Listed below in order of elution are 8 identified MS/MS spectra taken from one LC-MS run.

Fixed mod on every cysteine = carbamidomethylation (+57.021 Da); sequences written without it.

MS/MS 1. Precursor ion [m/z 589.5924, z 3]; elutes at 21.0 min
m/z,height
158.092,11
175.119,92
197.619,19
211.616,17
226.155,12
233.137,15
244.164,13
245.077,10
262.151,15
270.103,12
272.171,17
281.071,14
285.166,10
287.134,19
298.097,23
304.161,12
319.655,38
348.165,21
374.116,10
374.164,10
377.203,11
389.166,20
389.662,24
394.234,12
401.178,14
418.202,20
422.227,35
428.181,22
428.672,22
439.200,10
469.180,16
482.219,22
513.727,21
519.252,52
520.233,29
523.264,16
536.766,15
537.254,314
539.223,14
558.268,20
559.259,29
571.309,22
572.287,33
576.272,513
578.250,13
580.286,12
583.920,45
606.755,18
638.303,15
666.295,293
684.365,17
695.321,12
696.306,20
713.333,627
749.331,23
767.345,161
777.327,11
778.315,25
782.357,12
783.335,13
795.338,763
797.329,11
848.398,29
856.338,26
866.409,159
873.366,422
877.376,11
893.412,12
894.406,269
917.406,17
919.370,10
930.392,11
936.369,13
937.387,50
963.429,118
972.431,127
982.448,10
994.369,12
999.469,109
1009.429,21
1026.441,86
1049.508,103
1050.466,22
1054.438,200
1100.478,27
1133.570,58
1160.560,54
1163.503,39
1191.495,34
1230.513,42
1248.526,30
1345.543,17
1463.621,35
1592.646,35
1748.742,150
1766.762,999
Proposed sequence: RAGHDEEVCHGTNER, probability 0.99
Residues the ladder does not order: R1-G3
Marked peaks:
ion	m/z
y1-NH3	158.092
y1	175.119
b4++	211.616
DE internal	245.077
CH-CO internal	270.103
b3	285.166
y2-NH3	287.134
CH internal	298.097
y2	304.161
y6-H2O++	348.165
b7-H2O++	389.166
b7-NH3++	389.662
a4	394.234
y3-NH3	401.178
y3	418.202
b4	422.227
y7-H2O++	428.181
y7-NH3++	428.672
y4	519.252
b5-NH3	520.233
b5	537.254
y5-H2O	558.268
y5	576.272
p-NH3+++	583.920
y10-H2O++	606.755
a6	638.303
b6	666.295
y6-H2O	695.321
y6-NH3	696.306
y6	713.333
a7	767.345
b7-H2O	777.327
b7-NH3	778.315
b7	795.338
y14-NH3++	797.329
y7-NH3	856.338
a8	866.409
y7	873.366
b8-NH3	877.376
b8	894.406
y8	972.431
a9	1026.441
b9	1054.438
a10	1163.503
b10	1191.495
y10	1230.513
b11	1248.526
y11	1345.543
b13	1463.621
b14	1592.646
p	1766.762

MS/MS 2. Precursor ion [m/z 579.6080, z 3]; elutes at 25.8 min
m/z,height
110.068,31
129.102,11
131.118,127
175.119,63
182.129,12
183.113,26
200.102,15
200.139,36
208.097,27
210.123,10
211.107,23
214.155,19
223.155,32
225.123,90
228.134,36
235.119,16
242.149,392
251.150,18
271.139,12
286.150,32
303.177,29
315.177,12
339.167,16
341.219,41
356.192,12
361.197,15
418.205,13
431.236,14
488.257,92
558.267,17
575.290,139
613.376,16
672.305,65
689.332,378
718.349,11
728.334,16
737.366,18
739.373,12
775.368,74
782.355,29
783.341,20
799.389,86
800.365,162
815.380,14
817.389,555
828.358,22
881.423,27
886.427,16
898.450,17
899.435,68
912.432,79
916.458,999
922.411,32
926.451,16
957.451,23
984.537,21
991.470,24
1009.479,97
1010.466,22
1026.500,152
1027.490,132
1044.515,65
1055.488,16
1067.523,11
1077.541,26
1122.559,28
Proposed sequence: HIQAYDPHGGKDNER, probability 0.90
Residues the ladder does not order: H1-I2, Q3-D6, G10-D12, N13-E14
Marked peaks:
ion	m/z
y1	175.119
a2	223.155
b2	251.150
y2-H2O	286.150
b3-H2O	361.197
y3	418.205
y6	718.349
b6	728.334
y7	775.368
y8	912.432
y9-H2O	991.470
y9	1009.479
Looks chimeric with: IQVQNSGQQR, charge 2, m/z 579.31; its peaks: b2 242.149, y2 303.177, b3 341.219, y3 431.236, y4 488.257, y5 575.290, y6 689.332, y7 817.389, y8 916.458, y9 1044.515

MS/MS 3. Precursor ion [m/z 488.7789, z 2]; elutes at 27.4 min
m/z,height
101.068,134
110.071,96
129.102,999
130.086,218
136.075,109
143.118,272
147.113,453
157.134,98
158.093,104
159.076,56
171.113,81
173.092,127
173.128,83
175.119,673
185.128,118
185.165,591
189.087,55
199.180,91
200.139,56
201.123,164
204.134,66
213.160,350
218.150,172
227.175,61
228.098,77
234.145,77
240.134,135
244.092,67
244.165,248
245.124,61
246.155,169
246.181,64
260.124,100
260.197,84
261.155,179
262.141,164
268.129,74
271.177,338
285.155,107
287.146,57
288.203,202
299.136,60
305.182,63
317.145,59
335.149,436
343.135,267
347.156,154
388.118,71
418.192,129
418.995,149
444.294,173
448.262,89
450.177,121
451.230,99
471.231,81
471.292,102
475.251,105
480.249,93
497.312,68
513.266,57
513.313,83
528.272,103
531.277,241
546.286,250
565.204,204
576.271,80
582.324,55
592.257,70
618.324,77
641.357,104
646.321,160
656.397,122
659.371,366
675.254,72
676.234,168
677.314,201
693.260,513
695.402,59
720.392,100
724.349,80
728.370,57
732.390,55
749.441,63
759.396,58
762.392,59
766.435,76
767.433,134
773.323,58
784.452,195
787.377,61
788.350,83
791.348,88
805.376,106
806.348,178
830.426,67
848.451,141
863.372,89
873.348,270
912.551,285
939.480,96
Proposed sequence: KQEM[Oxidation]LLAK, probability 0.90
Residues the ladder does not order: E3-L5
Marked peaks:
ion	m/z
y1-H2O	129.102
y1-NH3	130.086
y1	147.113
y2-H2O	200.139
y2-NH3	201.123
y2	218.150
b2-NH3	240.134
b5-CH4SO	582.324
a5	618.324
b5	646.321
y6-CH4SO	656.397
b6-CH4SO	695.402
y6	720.392
b6	759.396
y7-CH4SO	784.452
y7	848.451
Looks chimeric with: NGLQDDCR, charge 2, m/z 489.21; its peaks: y1 175.119, b3 285.155, y2 335.149, y3 450.177, y4 565.204, y5 693.260, y6 806.348

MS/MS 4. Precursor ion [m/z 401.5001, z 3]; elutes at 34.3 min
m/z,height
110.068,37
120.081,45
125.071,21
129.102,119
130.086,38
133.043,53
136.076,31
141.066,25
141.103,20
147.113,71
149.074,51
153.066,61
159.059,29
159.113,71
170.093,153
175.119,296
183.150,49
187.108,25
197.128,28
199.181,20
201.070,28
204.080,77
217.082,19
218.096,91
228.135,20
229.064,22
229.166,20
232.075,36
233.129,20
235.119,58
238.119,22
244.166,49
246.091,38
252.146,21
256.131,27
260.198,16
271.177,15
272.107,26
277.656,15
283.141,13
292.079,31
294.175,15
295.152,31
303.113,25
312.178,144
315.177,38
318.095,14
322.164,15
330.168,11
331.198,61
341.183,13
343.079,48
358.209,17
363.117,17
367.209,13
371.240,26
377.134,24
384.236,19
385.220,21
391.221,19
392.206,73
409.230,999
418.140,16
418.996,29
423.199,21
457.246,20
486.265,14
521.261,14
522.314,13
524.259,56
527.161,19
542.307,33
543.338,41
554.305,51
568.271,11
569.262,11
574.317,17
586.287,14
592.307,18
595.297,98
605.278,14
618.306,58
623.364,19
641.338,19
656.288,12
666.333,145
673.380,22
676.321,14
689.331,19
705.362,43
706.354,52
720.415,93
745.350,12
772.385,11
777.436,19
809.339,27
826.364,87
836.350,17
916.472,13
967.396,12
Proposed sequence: NMMCAADPHR, probability 0.99
Residues the ladder does not order: N1-M2
Marked peaks:
ion	m/z
immonium C(cam)	133.043
y1	175.119
CA-CO internal	204.080
a2	218.096
b2-NH3	229.064
CA internal	232.075
PH internal	235.119
b2	246.091
MC internal	292.079
y2-NH3	295.152
CAA internal	303.113
y2	312.178
MCA internal	363.117
b3	377.134
y3-H2O	391.221
y3-NH3	392.206
y3	409.230
CAAD internal	418.140
y4	524.259
y5	595.297
y6	666.333
y7-NH3	809.339
y7	826.364

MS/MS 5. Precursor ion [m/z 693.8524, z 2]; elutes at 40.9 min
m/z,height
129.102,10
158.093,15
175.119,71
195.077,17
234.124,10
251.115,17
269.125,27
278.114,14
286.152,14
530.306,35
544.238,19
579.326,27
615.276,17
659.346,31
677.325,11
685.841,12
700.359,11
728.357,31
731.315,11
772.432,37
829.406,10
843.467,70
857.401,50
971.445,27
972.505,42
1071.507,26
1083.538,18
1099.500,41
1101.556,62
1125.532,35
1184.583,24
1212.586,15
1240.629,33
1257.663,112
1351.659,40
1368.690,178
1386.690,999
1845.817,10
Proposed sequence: EREEALENQIR, probability 0.99
Residues the ladder does not order: none
Marked peaks:
ion	m/z
y1-NH3	158.093
y1	175.119
b2-NH3	269.125
b2	286.152
y4	530.306
b4	544.238
b5	615.276
y5	659.346
a6	700.359
b6	728.357
y6	772.432
a7	829.406
y7	843.467
b7	857.401
b8	971.445
y8	972.505
a9	1071.507
y9-H2O	1083.538
b9	1099.500
y9	1101.556
b10	1212.586
y10-NH3	1240.629
y10	1257.663
p	1386.690

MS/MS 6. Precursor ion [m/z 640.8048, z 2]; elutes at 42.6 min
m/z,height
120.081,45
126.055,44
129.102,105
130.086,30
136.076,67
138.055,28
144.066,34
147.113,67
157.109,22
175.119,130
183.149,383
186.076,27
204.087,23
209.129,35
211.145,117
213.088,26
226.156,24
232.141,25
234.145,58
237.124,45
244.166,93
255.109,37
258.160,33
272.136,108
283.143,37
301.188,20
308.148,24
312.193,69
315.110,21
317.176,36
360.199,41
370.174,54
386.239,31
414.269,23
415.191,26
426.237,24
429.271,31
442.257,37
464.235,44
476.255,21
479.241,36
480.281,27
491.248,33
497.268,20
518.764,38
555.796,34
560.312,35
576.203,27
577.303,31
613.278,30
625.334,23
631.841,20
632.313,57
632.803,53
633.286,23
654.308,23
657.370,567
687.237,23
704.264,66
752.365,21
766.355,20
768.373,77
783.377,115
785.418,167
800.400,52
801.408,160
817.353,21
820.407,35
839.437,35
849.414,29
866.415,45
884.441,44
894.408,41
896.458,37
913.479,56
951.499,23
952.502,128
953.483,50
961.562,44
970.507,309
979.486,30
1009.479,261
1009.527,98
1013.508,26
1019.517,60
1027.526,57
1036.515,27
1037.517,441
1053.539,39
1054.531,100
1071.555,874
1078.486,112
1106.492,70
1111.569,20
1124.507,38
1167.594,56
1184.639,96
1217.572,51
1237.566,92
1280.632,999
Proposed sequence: RDPSYFQPDR, probability 0.90
Residues the ladder does not order: P3-F6, P8-D9
Marked peaks:
ion	m/z
immonium F	120.081
immonium Y	136.076
y1-H2O	157.109
y1	175.119
b2-NH3	255.109
b2	272.136
y3-NH3	370.174
b6	766.355
a7	866.415
b7	894.408
y8	1009.479
b9	1106.492
y9	1124.507

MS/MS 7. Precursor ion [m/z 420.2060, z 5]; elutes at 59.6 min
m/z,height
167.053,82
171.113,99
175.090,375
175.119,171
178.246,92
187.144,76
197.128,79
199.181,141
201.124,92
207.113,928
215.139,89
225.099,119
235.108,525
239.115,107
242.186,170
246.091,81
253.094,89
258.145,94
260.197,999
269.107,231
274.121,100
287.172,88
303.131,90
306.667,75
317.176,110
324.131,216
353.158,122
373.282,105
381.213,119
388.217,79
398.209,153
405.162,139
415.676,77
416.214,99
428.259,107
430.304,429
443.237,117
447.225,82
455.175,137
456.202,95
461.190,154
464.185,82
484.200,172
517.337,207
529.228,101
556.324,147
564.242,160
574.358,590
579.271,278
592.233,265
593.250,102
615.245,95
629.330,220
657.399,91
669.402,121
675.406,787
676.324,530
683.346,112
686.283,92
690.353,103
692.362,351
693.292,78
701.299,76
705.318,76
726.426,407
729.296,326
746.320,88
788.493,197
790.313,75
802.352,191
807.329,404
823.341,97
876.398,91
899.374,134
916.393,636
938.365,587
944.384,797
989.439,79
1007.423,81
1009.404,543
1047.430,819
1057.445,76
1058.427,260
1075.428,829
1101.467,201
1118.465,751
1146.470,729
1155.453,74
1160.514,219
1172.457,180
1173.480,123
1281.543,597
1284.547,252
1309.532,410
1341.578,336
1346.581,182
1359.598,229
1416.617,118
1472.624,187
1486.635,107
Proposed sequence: YAMNTHMHADHITGSGLLK, probability 0.99
Residues the ladder does not order: Y1-A2, M3-H6, M7-A9, L18-K19
Marked peaks:
ion	m/z
y3++	187.144
a2	207.113
b2	235.108
y2-H2O	242.186
SGL internal	258.145
y2	260.197
TGSG internal	303.131
HAD internal	324.131
NTH internal	353.158
y3	373.282
y4	430.304
MHAD internal	455.175
HADH internal	461.190
MNTH internal	484.200
y5	517.337
b9++	529.228
y6	574.358
y7-H2O	657.399
y7	675.406
y13++	690.353
y8	788.493
b9	1057.445
b10-NH3	1155.453
b10	1172.457
b11	1309.532

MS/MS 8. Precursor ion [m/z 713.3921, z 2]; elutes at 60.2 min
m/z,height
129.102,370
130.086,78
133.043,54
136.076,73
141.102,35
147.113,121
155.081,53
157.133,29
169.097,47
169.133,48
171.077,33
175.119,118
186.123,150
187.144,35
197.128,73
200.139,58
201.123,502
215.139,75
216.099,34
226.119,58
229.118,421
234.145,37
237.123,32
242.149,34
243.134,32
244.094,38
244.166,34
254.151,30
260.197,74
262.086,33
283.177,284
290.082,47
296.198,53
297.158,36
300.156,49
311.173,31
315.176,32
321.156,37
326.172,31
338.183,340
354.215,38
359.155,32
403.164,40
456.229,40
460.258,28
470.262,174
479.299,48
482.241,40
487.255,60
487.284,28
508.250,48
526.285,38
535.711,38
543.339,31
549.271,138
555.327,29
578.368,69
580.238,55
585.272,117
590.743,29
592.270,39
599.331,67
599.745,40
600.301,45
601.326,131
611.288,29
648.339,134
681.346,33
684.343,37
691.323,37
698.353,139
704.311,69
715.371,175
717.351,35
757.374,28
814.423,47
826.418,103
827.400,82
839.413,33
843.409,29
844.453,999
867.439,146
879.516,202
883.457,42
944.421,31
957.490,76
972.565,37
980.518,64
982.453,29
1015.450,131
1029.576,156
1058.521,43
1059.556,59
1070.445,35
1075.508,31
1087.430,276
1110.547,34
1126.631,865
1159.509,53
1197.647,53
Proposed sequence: DLAPGKPVVCELK, probability 0.99
Residues the ladder does not order: D1-L2, P7-V8, C10-E11
Marked peaks:
ion	m/z
y1-H2O	129.102
y1-NH3	130.086
immonium C(cam)	133.043
y1	147.113
a2	201.123
APG internal	226.119
b2	229.118
y2	260.197
PGK internal	283.177
PVV internal	296.198
b3	300.156
APGK internal	354.215
CEL internal	403.164
PVVC internal	456.229
PGKPV internal	479.299
y4	549.271
PGKPVV internal	578.368
PVVCE internal	585.272
y11++	599.331
y5	648.339
PVVCEL internal	698.353
y7	844.453
y8	972.565
y9	1029.576
y10	1126.631

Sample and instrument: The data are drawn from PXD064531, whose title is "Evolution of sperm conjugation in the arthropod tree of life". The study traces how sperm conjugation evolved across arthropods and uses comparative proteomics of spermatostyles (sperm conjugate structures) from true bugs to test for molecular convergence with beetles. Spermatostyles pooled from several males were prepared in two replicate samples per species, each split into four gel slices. Experimental condition: organism: Cuerna striata; material: spermatostyles (pooled from several males); extract: SDS-PAGE gel slice, in-gel tryptic digest; fraction: gel slice 3. Proteins were proteolysed with trypsin. The instrument in this experiment was Orbitrap Fusion Lumos.